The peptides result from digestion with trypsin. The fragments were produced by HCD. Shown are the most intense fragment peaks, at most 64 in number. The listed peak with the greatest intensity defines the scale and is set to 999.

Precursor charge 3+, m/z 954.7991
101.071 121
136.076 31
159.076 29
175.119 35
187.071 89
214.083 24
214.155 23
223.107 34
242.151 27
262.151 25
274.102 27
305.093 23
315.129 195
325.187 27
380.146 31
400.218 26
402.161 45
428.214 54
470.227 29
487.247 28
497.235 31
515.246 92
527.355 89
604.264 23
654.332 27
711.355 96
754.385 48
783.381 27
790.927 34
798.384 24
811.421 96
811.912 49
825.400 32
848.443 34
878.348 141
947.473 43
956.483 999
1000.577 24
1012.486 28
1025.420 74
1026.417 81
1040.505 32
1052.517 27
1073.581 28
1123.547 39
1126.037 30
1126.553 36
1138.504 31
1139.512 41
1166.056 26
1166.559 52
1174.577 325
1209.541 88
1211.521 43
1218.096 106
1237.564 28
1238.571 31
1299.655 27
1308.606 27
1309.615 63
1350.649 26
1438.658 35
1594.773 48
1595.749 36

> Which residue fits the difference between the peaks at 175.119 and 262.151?
A residue mass of 87.032, that of serine (S), matches the observed gap of 87.032.

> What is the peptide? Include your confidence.
GEQLSPGGLLC[Carbamidomethyl]GVGVEGEAVQNGPASHSR
ID confidence: 99%

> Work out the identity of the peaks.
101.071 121 Imm-Q
136.076 31 unknown
159.076 29 a_2
175.119 35 y_1
187.071 89 b_2
214.083 24 unknown
214.155 23 unknown
223.107 34 unknown
242.151 27 unknown
262.151 25 y_2
274.102 27 unknown
305.093 23 unknown
315.129 195 b_3
325.187 27 int PGGL
380.146 31 unknown
400.218 26 a_4
402.161 45 unknown
428.214 54 b_4
470.227 29 unknown
487.247 28 unknown
497.235 31 b_5-18
515.246 92 b_5
527.355 89 unknown
604.264 23 unknown
654.332 27 y_6
711.355 96 y_7
754.385 48 unknown
783.381 27 unknown
790.927 34 unknown
798.384 24 unknown
811.421 96 unknown
811.912 49 unknown
825.400 32 y_8
848.443 34 unknown
878.348 141 unknown
947.473 43 unknown
956.483 999 unknown
1000.577 24 unknown
1012.486 28 y_20^2
1025.420 74 unknown
1026.417 81 unknown
1040.505 32 unknown
1052.517 27 y_10
1073.581 28 unknown
1123.547 39 unknown
1126.037 30 y_23^2
1126.553 36 unknown
1138.504 31 unknown
1139.512 41 unknown
1166.056 26 y_24-17^2
1166.559 52 y_24-17^2 iso1
1174.577 325 y_24^2
1209.541 88 unknown
1211.521 43 unknown
1218.096 106 y_25^2
1237.564 28 unknown
1238.571 31 unknown
1299.655 27 unknown
1308.606 27 unknown
1309.615 63 y_13
1350.649 26 unknown
1438.658 35 y_14
1594.773 48 y_16
1595.749 36 unknown

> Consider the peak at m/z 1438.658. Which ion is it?
The peak at m/z 1438.658 belongs to y_14, i.e. the last 14 residues (EGEAVQNGPASHSR), charge 1+.

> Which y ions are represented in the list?
y1, y2, y6, y7, y8, y10, y13, y14, y16, y20, y23, y24 and y25.

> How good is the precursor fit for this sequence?
Calculation gives m/z 954.7981, hence an error of +1.0 ppm.